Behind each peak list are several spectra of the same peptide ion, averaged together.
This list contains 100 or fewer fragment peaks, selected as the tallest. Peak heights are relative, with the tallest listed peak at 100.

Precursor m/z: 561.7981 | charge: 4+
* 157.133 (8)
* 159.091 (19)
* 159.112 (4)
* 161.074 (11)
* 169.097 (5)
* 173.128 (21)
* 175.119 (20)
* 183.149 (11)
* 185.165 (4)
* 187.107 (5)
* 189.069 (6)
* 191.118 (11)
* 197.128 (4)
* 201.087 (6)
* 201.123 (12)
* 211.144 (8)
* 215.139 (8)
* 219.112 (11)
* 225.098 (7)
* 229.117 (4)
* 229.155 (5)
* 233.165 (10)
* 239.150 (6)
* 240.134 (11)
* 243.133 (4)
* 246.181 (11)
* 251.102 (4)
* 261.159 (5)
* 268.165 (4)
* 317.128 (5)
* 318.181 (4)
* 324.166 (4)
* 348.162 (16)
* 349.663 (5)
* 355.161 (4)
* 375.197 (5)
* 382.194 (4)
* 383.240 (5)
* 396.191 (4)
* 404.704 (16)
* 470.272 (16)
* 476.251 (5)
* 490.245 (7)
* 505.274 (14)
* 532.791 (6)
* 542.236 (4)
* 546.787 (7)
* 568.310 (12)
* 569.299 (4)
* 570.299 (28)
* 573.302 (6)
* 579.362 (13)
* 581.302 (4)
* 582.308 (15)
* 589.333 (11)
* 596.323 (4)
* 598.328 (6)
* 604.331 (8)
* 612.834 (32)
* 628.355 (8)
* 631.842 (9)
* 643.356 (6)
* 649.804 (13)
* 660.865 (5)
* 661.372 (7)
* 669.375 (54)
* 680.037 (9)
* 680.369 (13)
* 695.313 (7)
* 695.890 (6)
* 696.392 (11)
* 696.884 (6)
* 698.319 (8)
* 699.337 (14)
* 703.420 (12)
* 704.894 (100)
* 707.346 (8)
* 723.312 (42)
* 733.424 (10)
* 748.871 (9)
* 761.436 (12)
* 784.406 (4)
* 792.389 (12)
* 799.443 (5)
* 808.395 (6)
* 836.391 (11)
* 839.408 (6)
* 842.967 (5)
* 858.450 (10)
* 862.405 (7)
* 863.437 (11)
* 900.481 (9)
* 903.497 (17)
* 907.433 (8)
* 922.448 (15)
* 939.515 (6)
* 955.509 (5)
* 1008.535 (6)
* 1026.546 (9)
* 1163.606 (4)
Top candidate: GMQKDYLALVRGQWQSHVK
How sure: 0.99
Alternatives: nothing close
Formula: C100H158N30O27S
Calculated monoisotopic mass: 2243.1633 Da
Share of listed intensity explained: 40%
Bond coverage: 13 of 18
Protein match: Ribosomal large subunit pseudouridine synthase C (rluC, P0AA39)
Taxon: Escherichia coli
Order taken from the database: G1-M2, V10-Q13, V18-K19
Fragment annotation:
y12^2+ 704.894
y11^2+ 669.375
b6 723.312
y10^2+ 612.834
immonium W 159.091
y4 470.272
y13^2+ 761.436
a2 161.074
b7 836.391
y2 246.181
y15^2+ 900.481
b8 907.433
a6 695.313
y11-17^2+ 13C 661.372
internal-SH 225.098
y16^3+ 643.356
y12-18^2+ 695.890
a7 808.395
b2 189.069
y5 598.328
y11-17^2+ 660.865
y3 383.240
y2-17 229.155
y14^2+ 842.967
b3 317.128
y6 784.406
internal-SHV 324.166
b5-18 542.236
y5-17 581.302

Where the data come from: Derived from Escherichia coli. Fragmentation method: HCD.